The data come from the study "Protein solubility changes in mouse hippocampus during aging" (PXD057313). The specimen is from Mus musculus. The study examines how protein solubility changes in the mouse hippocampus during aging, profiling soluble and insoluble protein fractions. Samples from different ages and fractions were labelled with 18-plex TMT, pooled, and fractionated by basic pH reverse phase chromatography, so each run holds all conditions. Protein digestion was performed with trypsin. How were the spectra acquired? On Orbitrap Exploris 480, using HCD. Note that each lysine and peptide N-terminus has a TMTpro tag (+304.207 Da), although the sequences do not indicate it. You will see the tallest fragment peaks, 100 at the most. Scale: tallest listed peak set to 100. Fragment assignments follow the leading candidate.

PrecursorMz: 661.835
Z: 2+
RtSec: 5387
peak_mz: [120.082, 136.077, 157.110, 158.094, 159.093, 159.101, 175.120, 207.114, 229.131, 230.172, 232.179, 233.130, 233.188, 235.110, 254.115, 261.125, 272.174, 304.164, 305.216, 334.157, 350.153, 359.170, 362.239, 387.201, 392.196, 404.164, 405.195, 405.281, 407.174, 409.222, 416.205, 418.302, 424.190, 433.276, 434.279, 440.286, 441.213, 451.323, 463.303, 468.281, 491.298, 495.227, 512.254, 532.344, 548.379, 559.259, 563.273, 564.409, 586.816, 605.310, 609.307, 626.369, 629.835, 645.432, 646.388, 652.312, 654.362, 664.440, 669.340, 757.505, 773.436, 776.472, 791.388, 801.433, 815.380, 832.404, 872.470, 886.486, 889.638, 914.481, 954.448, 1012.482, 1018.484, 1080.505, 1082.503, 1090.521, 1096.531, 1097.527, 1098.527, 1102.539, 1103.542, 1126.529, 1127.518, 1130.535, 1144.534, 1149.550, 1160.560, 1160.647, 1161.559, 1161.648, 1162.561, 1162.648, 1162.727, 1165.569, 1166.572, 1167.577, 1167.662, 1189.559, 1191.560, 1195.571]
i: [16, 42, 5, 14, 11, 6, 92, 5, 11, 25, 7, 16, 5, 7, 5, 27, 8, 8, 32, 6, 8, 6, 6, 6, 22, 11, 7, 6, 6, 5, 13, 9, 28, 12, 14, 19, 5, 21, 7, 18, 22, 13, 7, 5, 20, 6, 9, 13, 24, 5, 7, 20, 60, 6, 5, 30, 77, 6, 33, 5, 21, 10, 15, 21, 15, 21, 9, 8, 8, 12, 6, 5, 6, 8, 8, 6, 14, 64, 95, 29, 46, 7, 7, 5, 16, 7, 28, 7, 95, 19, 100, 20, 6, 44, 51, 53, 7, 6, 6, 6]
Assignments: y1 +R = 175.120 | y2 +E = 304.164 | b1 +Y = 468.281 | b2 +W = 654.362 | b3 +F = 801.433 | b4 +A = 872.470 | y1-H2O = 157.110 | y1-NH3 = 158.094 | y3-CH4SO = 387.201 | y5-CH4SO = 605.310 | y6-CH4SO = 791.388 | b6-H2O = 1130.535 | a1 = 440.286 | a2 = 626.369 | a3 = 773.436 | parent-CH4SO²⁺ = 629.835 | internal-WFA = 405.195 | immonium F = 120.082 | immonium Y = 136.077 | immonium W = 159.093 | tag ion = 305.216
Peptide candidates:
- YWFAM(ox)ER | 98%
Modifications: oxidation on M5
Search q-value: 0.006
Protein: V-type proton ATPase subunit S1 (Atp6ap1, Q9R1Q9)
Order not shown by the fragments: none